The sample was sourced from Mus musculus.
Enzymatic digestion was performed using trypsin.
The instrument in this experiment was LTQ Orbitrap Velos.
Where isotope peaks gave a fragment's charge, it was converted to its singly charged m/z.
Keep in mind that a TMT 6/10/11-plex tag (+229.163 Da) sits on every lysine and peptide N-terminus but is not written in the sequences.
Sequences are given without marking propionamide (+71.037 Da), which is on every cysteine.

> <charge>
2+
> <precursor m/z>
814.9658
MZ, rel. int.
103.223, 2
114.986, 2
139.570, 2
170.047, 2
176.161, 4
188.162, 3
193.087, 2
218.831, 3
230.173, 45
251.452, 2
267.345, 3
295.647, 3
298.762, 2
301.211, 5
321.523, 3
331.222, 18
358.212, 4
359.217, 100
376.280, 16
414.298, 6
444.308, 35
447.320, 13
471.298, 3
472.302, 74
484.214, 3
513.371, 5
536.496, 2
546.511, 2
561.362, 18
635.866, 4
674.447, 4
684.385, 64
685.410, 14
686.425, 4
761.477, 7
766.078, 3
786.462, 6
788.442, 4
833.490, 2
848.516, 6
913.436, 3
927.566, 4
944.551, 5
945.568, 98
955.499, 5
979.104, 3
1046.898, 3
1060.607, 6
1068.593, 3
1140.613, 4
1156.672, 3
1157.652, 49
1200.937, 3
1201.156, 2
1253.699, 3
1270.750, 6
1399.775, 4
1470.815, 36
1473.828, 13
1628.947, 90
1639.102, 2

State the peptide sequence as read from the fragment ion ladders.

The precursor m/z of 814.9658 at charge 2+ translates to a neutral mass of 1627.917 Da.

The y-ion series, read from the C-terminus, with a start of 19.018 (water plus a proton):
y1 376.280: +357.262 = K(+229.16)
y2 447.320: +71.040 = A
y3 561.362: +114.042 = N
y4 674.447: +113.085 = L/I
y5 761.477: +87.030 = S
y6 848.516: +87.039 = S
y7 945.568: +97.052 = P
y9 1157.652: +212.084 = a mass that would fit D + P
Interval from the last y ion to the full peptide (MH+): 471.27 = a mass that would fit E + L/I, or N + Q, after taking off the terminal +229.16

b ions read from the N-terminal end; the starting point is a proton (1.007):
b1 359.217: +358.210 = E with the terminal +229.16
b2 472.302: +113.085 = L/I
b4 684.385: +212.083 = a mass that would fit D + P
b? 955.499: +271.114 = a mass that would fit C(+71.04) + P, or D + R
b? 1068.593: +113.094 = L/I
Going from the last b ion to the whole peptide (MH+ minus water): 542.32 = an unresolved gap

The steps fix EL[gap 212.083]PSSLNAK, where a mass stands for residues that they leave open. L stands for leucine or isoleucine, which have the same mass.

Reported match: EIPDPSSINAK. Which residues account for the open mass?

212.083: PD, 212.080 by calculation
Its calculated mass is 1627.919 Da, and the precursor gives 1627.917.

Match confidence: near certain, 99%
Peak assignments: b(1) at 359.22 | y(7) at 945.57 | prec at 1628.95 | b(2) at 472.30 | b(4) at 684.39 | y(9) at 1157.65 | whole tag at 230.17 | a(2) at 444.31 | y(3) at 561.36 | a(1) at 331.22 | y(1) at 376.28 | y(2) at 447.32 | y(5) at 761.48 | y(6) at 848.52 | b(7) at 955.50 | y(7)-H2O at 927.57 | y(4) at 674.45 | y(9)-NH3 at 1140.61 | y(10) 2+ at 635.87 | b(8) at 1068.59 | y(10)-NH3 at 1253.70